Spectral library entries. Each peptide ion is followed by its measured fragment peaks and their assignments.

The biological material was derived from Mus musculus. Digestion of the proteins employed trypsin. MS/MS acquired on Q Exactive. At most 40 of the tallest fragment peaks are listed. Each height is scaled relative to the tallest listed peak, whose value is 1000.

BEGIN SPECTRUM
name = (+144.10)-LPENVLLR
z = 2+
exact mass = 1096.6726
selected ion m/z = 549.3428
Mass         RA           assignment
--------------------------------------
110.071      52
120.081      260
136.076      78
145.108      335          tag ion
158.092      62           y1-NH3+
175.119      301          y1+
213.087      50
230.198      85           a1+
246.157      86
258.193      107          b1+
271.177      57           y2-NH3+
274.152      314
288.203      63           y2+
291.215      143
326.184      76
341.145      61           int. PEN
349.689      164
374.215      123
378.246      50
379.249      72
386.252      50
397.221      159
402.211      699
440.213      67           int. PENV
458.273      132
469.264      49
521.284      360
528.261      71
531.260      133
566.778      96
572.279      94
585.408      97
614.400      93           y5+
719.346      51
743.442      72           y6+
746.380      57
751.409      54
840.494      1000         y7+
845.436      52
953.580      299
END SPECTRUM
Est. probability: 99%